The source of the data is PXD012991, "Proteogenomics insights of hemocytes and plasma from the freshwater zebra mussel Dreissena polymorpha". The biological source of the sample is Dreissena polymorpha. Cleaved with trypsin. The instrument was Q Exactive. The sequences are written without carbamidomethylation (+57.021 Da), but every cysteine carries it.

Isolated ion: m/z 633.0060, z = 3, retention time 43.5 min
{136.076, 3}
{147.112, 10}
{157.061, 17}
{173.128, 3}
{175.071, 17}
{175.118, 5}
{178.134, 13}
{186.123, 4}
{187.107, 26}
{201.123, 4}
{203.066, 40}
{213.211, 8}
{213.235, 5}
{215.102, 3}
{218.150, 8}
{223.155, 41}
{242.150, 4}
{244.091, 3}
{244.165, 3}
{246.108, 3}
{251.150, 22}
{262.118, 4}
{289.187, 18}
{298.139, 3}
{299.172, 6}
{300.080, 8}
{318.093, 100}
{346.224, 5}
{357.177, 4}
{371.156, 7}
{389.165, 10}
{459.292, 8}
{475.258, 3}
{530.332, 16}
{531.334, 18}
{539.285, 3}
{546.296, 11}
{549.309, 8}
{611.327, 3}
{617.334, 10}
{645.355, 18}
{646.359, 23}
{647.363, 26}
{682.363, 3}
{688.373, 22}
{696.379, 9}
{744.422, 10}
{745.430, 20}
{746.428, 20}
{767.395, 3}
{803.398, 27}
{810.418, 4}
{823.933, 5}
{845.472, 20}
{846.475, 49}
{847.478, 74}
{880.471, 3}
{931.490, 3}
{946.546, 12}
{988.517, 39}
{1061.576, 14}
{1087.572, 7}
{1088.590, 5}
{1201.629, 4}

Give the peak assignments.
{"y1+": 175.118, "y4+": 475.258, "y5+": 546.296, "y6+": 617.334, "y7+": 688.373, "y8+": 803.398, "y9+": 931.490, "y10+": 988.517, "y11+": 1087.572, "y12+": 1201.629, "y15++": 767.395, "y16++": 823.933, "y17++": 880.471, "b2+": 251.150, "b5+": 549.309, "b6+": 696.379, "b7+": 810.418, "b3-H2O+": 346.224, "b10-NH3++": 539.285, "a2+": 223.155, "int. AAV": 242.150, "int. LAN": 299.172}

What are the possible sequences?
HILANFNVGKDAAAVNSR
How sure: 0.99

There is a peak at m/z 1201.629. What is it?
The identity of the m/z 1201.629 peak is y12+: the last 12 residues (NVGKDAAAVNSR), charge 1+.

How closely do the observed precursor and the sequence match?
m/z (calc) = 633.0061; error = -0.2 ppm.